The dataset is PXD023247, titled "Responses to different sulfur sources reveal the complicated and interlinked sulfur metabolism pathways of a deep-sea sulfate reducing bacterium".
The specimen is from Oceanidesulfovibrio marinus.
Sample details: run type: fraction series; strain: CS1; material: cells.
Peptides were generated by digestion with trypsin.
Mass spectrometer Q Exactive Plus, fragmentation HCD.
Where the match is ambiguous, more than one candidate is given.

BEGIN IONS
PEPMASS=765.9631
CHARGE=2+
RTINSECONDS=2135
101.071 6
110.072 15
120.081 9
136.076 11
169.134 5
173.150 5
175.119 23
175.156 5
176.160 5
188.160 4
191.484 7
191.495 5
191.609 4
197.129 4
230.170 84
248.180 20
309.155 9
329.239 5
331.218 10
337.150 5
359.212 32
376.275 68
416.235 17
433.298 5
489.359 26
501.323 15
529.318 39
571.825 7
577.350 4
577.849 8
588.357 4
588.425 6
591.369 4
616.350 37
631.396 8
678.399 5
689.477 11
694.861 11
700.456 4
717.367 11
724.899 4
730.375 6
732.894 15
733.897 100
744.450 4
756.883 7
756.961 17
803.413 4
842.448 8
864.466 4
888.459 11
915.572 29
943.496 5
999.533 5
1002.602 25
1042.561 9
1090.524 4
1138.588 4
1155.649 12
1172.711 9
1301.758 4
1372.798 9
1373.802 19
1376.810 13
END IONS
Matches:
1. (+229.16)-EGISPETVIK(+229.16) (secure, 99%)
PTMs: a TMT 6/10/11-plex tag on the N-terminus and a TMT 6/10/11-plex tag on K10 | Calculated mass: 1529.9071 Da | Intensity explained: 53% | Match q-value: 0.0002 | Measured neutral mass: 1529.912 Da
What each peak is: 230.170 cleaved tag, 331.218 a1, 359.212 b1, 376.275 y1, 416.235 b2, 489.359 y2, 501.323 a3, 529.318 b3, 577.849 y9-H2O^2+, 588.357 a4, 588.425 y3, 616.350 b4, 689.477 y4, 756.961 precursor-H2O^2+, 842.448 b6, 915.572 y6, 943.496 b7, 1002.602 y7, 1042.561 b8, 1155.649 b9, 1172.711 y9